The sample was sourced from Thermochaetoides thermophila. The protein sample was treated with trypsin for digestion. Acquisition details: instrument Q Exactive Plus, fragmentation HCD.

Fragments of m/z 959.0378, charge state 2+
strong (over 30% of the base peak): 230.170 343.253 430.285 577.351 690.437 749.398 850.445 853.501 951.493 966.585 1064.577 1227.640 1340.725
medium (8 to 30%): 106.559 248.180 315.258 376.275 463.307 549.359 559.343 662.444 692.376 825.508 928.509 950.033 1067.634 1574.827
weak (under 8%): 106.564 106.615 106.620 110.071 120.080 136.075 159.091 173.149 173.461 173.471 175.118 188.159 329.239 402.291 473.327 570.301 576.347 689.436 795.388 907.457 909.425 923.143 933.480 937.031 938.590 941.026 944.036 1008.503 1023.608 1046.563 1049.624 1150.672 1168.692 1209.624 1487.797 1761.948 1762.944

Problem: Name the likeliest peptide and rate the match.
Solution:
  [+229.1629]-LSFLYLTTGDNSK[+229.1629] (99%)

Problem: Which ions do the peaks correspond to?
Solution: 120.080 imm F; 136.075 imm Y; 230.170 intact tag; 315.258 a1; 343.253 b1; 376.275 y1; 402.291 a2; 430.285 b2; 463.307 y2; 549.359 a3; 559.343 b3-H2O; 577.351 b3; 662.444 a4; 690.437 b4; 692.376 y4; 749.398 y5; 825.508 a5; 850.445 y6; 853.501 b5; 933.480 y7-H2O; 938.590 a6; 950.033 precursor-H2O++; 951.493 y7; 966.585 b6; 1046.563 y8-H2O; 1049.624 b7-H2O; 1064.577 y8; 1067.634 b7; 1150.672 b8-H2O; 1209.624 y9-H2O; 1227.640 y9; 1340.725 b10; 1487.797 y11; 1574.827 y12